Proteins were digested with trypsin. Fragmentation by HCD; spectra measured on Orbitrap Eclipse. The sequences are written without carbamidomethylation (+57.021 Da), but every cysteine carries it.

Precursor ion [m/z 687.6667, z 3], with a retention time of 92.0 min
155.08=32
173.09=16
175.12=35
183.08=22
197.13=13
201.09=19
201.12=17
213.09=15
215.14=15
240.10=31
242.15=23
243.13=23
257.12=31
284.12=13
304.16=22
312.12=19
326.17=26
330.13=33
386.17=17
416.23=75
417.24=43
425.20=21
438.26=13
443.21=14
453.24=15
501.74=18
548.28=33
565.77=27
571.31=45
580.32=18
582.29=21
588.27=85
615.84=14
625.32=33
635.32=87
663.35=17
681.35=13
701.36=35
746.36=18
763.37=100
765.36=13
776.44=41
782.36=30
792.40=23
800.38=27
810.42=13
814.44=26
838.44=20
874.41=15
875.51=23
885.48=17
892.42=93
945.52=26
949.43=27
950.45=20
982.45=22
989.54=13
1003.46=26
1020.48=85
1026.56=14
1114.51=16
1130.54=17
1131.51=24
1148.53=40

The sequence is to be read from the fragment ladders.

Precursor: m/z 687.6667; charge: 3+; neutral mass: 2059.978 Da.

For the y series, read from the C-terminus and start from water plus a proton (19.018):
y1 175.12: +156.10 = R
y2 304.16: +129.04 = E
y3 417.24: +113.08 = L/I
y4 548.28: +131.04 = M
y5 635.32: +87.04 = S
y6 763.37: +128.05 = Q
y7 892.42: +129.05 = E
y8 1020.48: +128.06 = Q
y9 1148.53: +128.05 = Q
MH+ minus the last y ion: 912.46 = a stretch that the mass alone does not identify

b fragments, read from the N-terminus, starting with one proton (1.007):
b2 201.09: +200.08 = maybe A + E; order not shown
b3 330.13: +129.04 = E
b4 443.21: +113.08 = L/I
b(n) 800.38: +357.17 = a stretch that the mass alone does not identify

b 800.38 plus y 1148.53 differs from the neutral mass plus two protons by 113.08 = L/I

Sequence with mass gaps: <200.08>EL<357.17>LQQEQSMLER. Each L may be isoleucine.

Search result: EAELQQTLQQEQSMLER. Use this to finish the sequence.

- EA: calculated 200.080, observed 200.08
- QQT: calculated 357.165, observed 357.17
The peptide's calculated mass is 2059.984 Da.

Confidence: high, 99%
Fragment annotation: 763.37 = y6; 892.42 = y7; 635.32 = y5; 1020.48 = y8; 417.24 = y3; 1148.53 = y9; 175.12 = y1; 330.13 = b3; 548.28 = y4; 257.12 = internal-QQ; 782.36 = b7-18; 800.38 = b7; 565.77 = y9-18^2; 1003.46 = y8-17; 1131.51 = y9-17; 242.15 = internal-LQ; 243.13 = internal-EL; 304.16 = y2; 183.08 = b2-18; 425.20 = b4-18; 312.12 = b3-18; 201.09 = b2; 501.74 = y8-18^2; 746.36 = y6-17; 386.17 = internal-QQE; 1130.54 = y9-18; 173.09 = a2; 215.14 = internal-TL; 874.41 = y7-18; 443.21 = b4; 197.13 = internal-TL-18
Probably mixed in: AGHNVIALVGGSTALLGDPSGR [z=3] - 416.23 = y4; 588.27 = y6; 663.35 = b7; 701.36 = y7; 776.44 = b8; 814.44 = y8; 875.51 = b9; 885.48 = y9